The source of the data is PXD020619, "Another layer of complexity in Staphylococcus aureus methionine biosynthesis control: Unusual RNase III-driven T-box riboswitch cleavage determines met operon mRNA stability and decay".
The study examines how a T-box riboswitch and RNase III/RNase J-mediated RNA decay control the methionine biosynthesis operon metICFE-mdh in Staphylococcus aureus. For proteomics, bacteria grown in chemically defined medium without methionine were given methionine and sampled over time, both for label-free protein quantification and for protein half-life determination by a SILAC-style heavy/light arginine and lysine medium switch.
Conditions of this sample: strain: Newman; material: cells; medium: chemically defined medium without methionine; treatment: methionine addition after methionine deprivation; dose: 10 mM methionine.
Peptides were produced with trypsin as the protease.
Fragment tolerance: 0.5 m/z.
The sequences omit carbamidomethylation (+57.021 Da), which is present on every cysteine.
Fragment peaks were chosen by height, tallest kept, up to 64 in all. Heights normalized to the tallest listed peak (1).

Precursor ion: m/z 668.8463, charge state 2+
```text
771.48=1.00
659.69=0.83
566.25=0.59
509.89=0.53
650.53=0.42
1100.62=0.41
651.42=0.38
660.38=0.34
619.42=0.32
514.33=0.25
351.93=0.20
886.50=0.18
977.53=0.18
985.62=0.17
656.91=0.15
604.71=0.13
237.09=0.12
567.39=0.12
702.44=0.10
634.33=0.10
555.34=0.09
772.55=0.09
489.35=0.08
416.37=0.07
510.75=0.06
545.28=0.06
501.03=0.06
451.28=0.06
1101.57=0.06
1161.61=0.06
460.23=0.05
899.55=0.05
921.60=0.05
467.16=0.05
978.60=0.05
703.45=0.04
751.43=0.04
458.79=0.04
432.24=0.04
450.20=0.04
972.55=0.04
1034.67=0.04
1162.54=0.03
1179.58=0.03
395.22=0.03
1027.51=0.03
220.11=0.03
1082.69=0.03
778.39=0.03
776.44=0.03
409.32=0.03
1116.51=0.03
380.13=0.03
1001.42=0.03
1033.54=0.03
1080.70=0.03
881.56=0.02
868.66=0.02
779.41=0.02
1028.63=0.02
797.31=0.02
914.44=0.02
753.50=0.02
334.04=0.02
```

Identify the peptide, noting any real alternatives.
  VHDVDPEELRK 99%

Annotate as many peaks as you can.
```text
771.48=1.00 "y6"
659.69=0.83 "precursor-H2O(2+)"
566.25=0.59 "b5"
509.89=0.53 "n/a"
650.53=0.42 "n/a"
1100.62=0.41 "y9"
651.42=0.38 "n/a"
660.38=0.34 "n/a"
619.42=0.32 "y10(2+)"
514.33=0.25 "n/a"
351.93=0.20 "n/a"
886.50=0.18 "y7"
977.53=0.18 "n/a"
985.62=0.17 "y8"
656.91=0.15 "n/a"
604.71=0.13 "n/a"
237.09=0.12 "b2"
567.39=0.12 "b5 isotope"
702.44=0.10 "n/a"
634.33=0.10 "n/a"
555.34=0.09 "n/a"
772.55=0.09 "y6 isotope"
489.35=0.08 "n/a"
416.37=0.07 "y3"
510.75=0.06 "n/a"
545.28=0.06 "y4"
501.03=0.06 "n/a"
451.28=0.06 "b4"
1101.57=0.06 "y9 isotope"
1161.61=0.06 "n/a"
460.23=0.05 "n/a"
899.55=0.05 "n/a"
921.60=0.05 "n/a"
467.16=0.05 "n/a"
978.60=0.05 "n/a"
703.45=0.04 "n/a"
751.43=0.04 "n/a"
458.79=0.04 "n/a"
432.24=0.04 "n/a"
450.20=0.04 "n/a"
972.55=0.04 "n/a"
1034.67=0.04 "n/a"
1162.54=0.03 "n/a"
1179.58=0.03 "n/a"
395.22=0.03 "n/a"
1027.51=0.03 "n/a"
220.11=0.03 "n/a"
1082.69=0.03 "n/a"
778.39=0.03 "n/a"
776.44=0.03 "n/a"
409.32=0.03 "n/a"
1116.51=0.03 "n/a"
380.13=0.03 "n/a"
1001.42=0.03 "n/a"
1033.54=0.03 "n/a"
1080.70=0.03 "n/a"
881.56=0.02 "n/a"
868.66=0.02 "n/a"
779.41=0.02 "n/a"
1028.63=0.02 "n/a"
797.31=0.02 "n/a"
914.44=0.02 "n/a"
753.50=0.02 "y6-H2O"
334.04=0.02 "n/a"
```

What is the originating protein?
Aspartate transaminase (NWMN_1871, A0A0H3K9C1), residues 373 to 383.

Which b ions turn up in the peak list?
b2, b4 and b5.

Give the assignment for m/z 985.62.
What appears at m/z 985.62 is y8, namely the last 8 residues (VDPEELRK), charge 1+.